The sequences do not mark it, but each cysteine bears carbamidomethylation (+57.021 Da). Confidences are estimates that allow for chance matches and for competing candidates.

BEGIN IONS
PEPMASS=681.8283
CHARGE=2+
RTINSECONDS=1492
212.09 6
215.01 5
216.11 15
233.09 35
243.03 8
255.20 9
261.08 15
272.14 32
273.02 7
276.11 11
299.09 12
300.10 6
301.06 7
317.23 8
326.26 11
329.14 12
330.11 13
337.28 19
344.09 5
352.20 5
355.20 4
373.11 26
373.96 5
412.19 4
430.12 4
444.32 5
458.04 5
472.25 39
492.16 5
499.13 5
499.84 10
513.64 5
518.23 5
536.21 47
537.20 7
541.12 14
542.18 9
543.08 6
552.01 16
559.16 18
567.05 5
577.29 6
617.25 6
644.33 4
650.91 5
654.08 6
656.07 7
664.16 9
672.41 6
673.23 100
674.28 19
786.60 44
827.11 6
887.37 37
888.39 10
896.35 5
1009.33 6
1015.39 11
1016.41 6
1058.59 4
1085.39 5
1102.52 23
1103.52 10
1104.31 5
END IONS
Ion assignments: 673.23 -> y5, 536.21 -> y4, 786.60 -> y6, 887.37 -> y7, 233.09 -> a2, 272.14 -> y2, 373.11 -> y3, 1102.52 -> y9, 337.28 -> y5^2+, 674.28 -> y5 M+1, 559.16 -> b5-H2O, 552.01 -> y9^2+, 261.08 -> b2, 330.11 -> b3-H2O, 1015.39 -> y8, 888.39 -> y7 M+1, 1103.52 -> y9 M+1, 243.03 -> b2-H2O, 537.20 -> y4 M+1, 577.29 -> b5, 617.25 -> y10^2+, 1016.41 -> y8 M+1, 518.23 -> y4-H2O, 373.96 -> y3 M+1, 1085.39 -> y9-NH3, 458.04 -> b4-H2O, 444.32 -> y7^2+, 355.20 -> y3-H2O
Best match: EMSQTIHYTPR
How sure: very strong
Alternative assignments: none found
Elemental formula: C58H91N17O19S | Theoretical neutral mass: 1361.6398 Da | Intensity explained: 65% | Cleavages seen: 9 of 10 | Protein match: Negative regulator of genetic competence ClpC/MecB (clpC, P37571) | Taxon: Bacillus subtilis | Peptide ends: one end was not made by the enzyme

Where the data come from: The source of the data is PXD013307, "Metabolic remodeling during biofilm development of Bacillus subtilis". The sample was sourced from Bacillus subtilis subsp. subtilis NCIB 3610 = ATCC 6051 = DSM 10. Experimental condition: strain: NCIB 3610; material: pellicle biofilm cells; time: 28 h. Digest: trypsin. Ion dissociation was performed by HCD. Fragment tolerance: 0.5 m/z.